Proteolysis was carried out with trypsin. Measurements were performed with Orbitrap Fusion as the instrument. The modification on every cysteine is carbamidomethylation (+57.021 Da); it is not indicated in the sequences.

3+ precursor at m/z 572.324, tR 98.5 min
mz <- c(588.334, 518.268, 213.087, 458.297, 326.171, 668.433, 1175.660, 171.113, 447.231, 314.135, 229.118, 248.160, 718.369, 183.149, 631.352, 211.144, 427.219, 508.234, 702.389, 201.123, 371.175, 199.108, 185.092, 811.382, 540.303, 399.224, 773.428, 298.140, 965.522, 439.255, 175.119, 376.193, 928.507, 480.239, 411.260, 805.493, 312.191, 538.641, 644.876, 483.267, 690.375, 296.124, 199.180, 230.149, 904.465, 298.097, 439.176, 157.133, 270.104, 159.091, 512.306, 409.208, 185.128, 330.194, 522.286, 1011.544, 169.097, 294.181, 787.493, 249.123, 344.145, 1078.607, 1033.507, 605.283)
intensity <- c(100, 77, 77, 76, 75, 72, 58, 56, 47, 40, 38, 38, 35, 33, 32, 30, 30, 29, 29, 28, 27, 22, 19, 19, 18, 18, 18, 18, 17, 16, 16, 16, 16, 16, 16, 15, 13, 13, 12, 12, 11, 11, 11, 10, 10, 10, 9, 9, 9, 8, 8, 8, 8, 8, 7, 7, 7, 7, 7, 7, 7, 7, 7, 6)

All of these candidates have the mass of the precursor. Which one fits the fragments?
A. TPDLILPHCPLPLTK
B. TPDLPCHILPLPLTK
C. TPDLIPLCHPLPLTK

Answer: C (TPDLIPLCHPLPLTK). Matched ions (b and y): 12 for A, 7 for B and 14 for C.

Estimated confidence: 99%
Peak identities:
m/z 588.334: y10^2+
m/z 213.087: int PD
m/z 458.297: y4
m/z 326.171: int PDL
m/z 668.433: y6
m/z 1175.660: y10
m/z 171.113: a2
m/z 314.135: b3
m/z 229.118: int DL
m/z 248.160: y2
m/z 718.369: int PLCHPL
m/z 183.149: int IP-CO
m/z 211.144: int IP
m/z 427.219: b4
m/z 508.234: int PLCH
m/z 201.123: int DL-CO
m/z 371.175: int PLC
m/z 199.108: b2
m/z 185.092: int PD-CO
m/z 540.303: b5
m/z 965.522: y8
m/z 439.255: int PDLI
m/z 805.493: y7
m/z 312.191: int PLT
m/z 538.641: y14^3+
m/z 644.876: y11^2+
m/z 483.267: y8^2+
m/z 296.124: b3-H2O
m/z 230.149: y2-H2O
m/z 298.097: int CH
m/z 270.104: int CH-CO
m/z 512.306: a5
m/z 409.208: b4-H2O
m/z 294.181: int PLT-H2O
m/z 1078.607: y9
m/z 605.283: int PLCHP
Probably mixed in: AVLDDPAEMAAIAASNR [z=3] - y1 175.119, y3 376.193, b4 399.224, y4 447.231, y5 518.268, y6 631.352, y7 702.389, y8 773.428, b8 811.382, y9 904.465, y10 1033.507